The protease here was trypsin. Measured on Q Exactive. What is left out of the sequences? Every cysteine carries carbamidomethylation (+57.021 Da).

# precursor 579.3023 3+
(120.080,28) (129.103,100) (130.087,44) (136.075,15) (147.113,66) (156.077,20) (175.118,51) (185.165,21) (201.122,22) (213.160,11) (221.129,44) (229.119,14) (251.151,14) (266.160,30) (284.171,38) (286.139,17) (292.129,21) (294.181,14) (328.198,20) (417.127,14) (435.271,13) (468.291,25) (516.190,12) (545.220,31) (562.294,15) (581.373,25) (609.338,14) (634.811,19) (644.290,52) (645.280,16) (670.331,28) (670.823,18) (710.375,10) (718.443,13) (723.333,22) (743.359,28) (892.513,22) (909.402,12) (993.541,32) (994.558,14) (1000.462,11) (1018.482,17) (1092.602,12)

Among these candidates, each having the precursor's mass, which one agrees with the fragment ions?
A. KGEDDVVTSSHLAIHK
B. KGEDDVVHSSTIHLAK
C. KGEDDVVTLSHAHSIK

Candidate A: KGEDDVVTSSHLAIHK.

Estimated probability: 99%
Fragment assignments: y(1)-H2O at 129.10 | y(1) at 147.11 | b(6) at 644.29 | y(1)-NH3 at 130.09 | y(2) at 284.17 | y(9) at 993.54 | b(5) at 545.22 | y(2)-H2O at 266.16 | b(7) at 743.36 | b(13)²⁺ at 670.33 | y(5) at 581.37 | y(4) at 468.29 | y(8) at 892.51 | VT internal at 201.12 | b(12)²⁺ at 634.81 | b(10) at 1018.48 | HL internal at 251.15 | GEDD internal at 417.13 | HLAI internal at 435.27 | y(6) at 718.44 | y(10) at 1092.60 | b(10)-H2O at 1000.46